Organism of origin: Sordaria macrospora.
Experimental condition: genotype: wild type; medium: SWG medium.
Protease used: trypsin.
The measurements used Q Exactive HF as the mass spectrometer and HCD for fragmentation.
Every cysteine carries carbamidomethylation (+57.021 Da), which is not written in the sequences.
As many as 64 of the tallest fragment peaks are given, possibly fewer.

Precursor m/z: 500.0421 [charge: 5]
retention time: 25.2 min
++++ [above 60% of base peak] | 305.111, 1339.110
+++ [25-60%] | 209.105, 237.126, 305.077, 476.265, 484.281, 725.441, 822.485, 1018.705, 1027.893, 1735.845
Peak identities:
ion	m/z
y4	484.281
y6	725.441
y7	822.485
b2	209.105
int. PLQH	476.265
Top candidate: HAVFHDQETEDTYTPLQHISK - about even
Precursor neutral mass: 2495.174 Da